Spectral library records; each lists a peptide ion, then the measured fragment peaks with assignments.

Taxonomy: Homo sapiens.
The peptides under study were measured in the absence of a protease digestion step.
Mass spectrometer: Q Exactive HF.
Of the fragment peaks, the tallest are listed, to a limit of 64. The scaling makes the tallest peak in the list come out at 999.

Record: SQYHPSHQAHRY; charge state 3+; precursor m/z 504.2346
105.066	114	?
129.103	253	?
130.713	39	?
130.726	67	?
130.739	158	?
130.749	90	?
136.062	188	?
136.076	56	immonium Y
149.045	161	?
166.061	34	?
167.056	249	?
181.061	49	?
182.082	64	y1
216.099	181	b2
219.136	200	?
226.156	32	?
235.120	49	?
239.095	47	?
273.135	56	?
281.052	100	?
299.062	444	?
301.059	119	?
301.130	192	?
328.668	36	?
329.159	28	y5-NH3 2+
330.060	39	?
344.977	48	?
346.975	29	?
348.073	35	?
359.029	77	?
361.028	28	?
373.721	31	?
405.188	33	?
406.202	65	y6 2+
415.038	89	?
416.038	342	?
417.036	92	?
418.995	290	?
444.211	31	?
475.242	63	y3
486.556	35	?
489.238	36	y8-H2O 2+
516.221	31	b4
522.956	46	?
546.279	123	y4
557.769	48	y9-H2O 2+
558.270	71	?
599.117	521	?
674.337	117	y5
690.946	87	?
703.825	54	y11-NH3 2+
719.050	106	?
811.398	29	y6
837.366	38	b7
867.092	45	?
898.431	53	y7
983.619	29	?
995.483	999	y8
1008.492	67	?
1132.540	178	y9
1295.605	187	y10
1334.461	51	?
1347.633	77	?
1511.701	177	?
ID confidence: confident

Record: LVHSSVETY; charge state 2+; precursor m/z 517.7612
72.082	379	immonium V
74.061	356	immonium T
74.097	66	?
83.693	46	?
83.702	146	?
84.045	115	immonium E-H2O
84.081	333	?
86.097	350	immonium L/I
87.045	164	?
87.056	48	?
88.076	56	?
89.060	149	?
100.113	107	?
102.055	136	immonium E
110.072	310	immonium H
111.045	90	?
118.123	57	?
120.081	77	?
123.081	55	?
129.102	434	?
130.777	98	?
130.783	47	?
130.791	89	?
133.086	147	?
136.076	666	immonium Y
142.086	62	?
155.070	57	?
165.055	424	?
182.081	999	y1
185.165	114	a2
213.087	49	?
213.160	49	b2
215.103	45	?
225.098	71	internal-HS
237.124	65	?
265.118	67	y2-H2O
283.129	464	y2
331.165	55	?
332.208	54	b3-H2O
350.218	286	b3
360.078	55	?
376.150	52	?
393.188	51	?
399.273	59	?
411.199	68	internal-VHSS
412.178	58	?
437.251	78	b4
465.140	52	?
465.174	48	?
500.180	44	?
500.231	44	?
500.267	223	?
506.273	120	b5-H2O
523.130	64	?
524.282	138	b5
540.242	124	?
553.782	173	?
571.793	113	?
595.356	51	a6
605.341	299	b6-H2O
623.349	199	b6
724.395	47	a7
752.394	329	b7
835.428	57	b8-H2O
ID confidence: confident

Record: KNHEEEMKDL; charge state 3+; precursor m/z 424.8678
101.072	65	?
102.056	318	immonium E
104.054	59	immonium M
120.081	204	?
123.081	83	?
129.103	999	?
130.739	84	?
130.753	161	?
130.762	93	?
132.102	356	y1
136.062	63	?
136.076	169	?
166.087	157	?
182.093	68	b3-NH3 2+
195.077	59	?
201.124	96	?
210.273	56	?
213.088	70	?
219.135	345	?
226.119	88	b2-NH3
239.090	147	?
241.082	124	?
247.130	88	y2
253.106	72	?
255.128	58	b4 2+
259.093	69	?
260.144	117	?
311.136	115	b5-NH3 2+
335.183	84	?
340.179	58	?
355.695	86	?
361.559	90	?
363.179	76	b3-NH3
374.957	83	?
375.226	138	y3
380.205	99	b3
403.859	106	?
407.187	57	?
415.740	65	?
481.253	70	?
486.205	70	?
492.221	153	b4-NH3
503.212	101	?
506.266	103	y4
507.204	94	?
523.014	59	?
571.253	80	b9 2+
571.747	184	?
593.268	106	?
635.309	94	y5
750.308	140	b6-NH3
770.278	66	?
848.485	384	?
881.346	68	b7-NH3
898.378	78	b7
970.579	114	?
1031.413	64	?
1083.663	512	?
1123.492	242	b9-H2O
1124.472	271	b9-NH3
1142.484	255	?
1159.504	274	?
1237.552	276	?
1255.566	777	?
ID confidence: confident

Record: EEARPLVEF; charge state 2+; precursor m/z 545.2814
83.671	32	?
84.045	49	immonium E-H2O
84.082	22	?
86.097	184	immonium L/I
102.056	87	a1
110.072	21	?
112.180	27	?
115.087	55	?
118.087	25	?
120.081	212	immonium F
129.103	33	?
130.734	32	?
130.745	37	?
130.753	63	?
130.760	156	?
130.773	33	?
132.102	22	?
136.076	51	?
159.092	51	?
166.054	69	?
166.087	223	y1
183.150	32	?
199.180	34	?
201.124	38	?
210.693	35	?
215.138	27	?
226.119	52	?
229.119	55	?
231.099	27	a2
231.113	51	?
249.161	27	?
253.086	39	?
277.119	244	y2-H2O
295.128	23	y2
313.917	20	?
325.685	37	?
326.171	60	?
332.128	36	?
343.198	86	?
350.139	111	?
468.221	99	b4-H2O
486.229	42	b4
488.791	23	?
523.040	45	?
579.177	25	?
596.299	23	?
647.315	284	?
666.393	38	?
678.357	158	b6-H2O
680.360	20	?
696.371	31	b6
746.386	276	?
749.429	67	?
767.441	76	a7
777.423	185	b7-H2O
794.448	32	?
795.436	200	b7
831.468	37	y7
879.469	33	?
900.542	82	?
906.469	58	b8-H2O
924.479	95	b8
975.572	139	?
1088.659	999	?
ID confidence: confident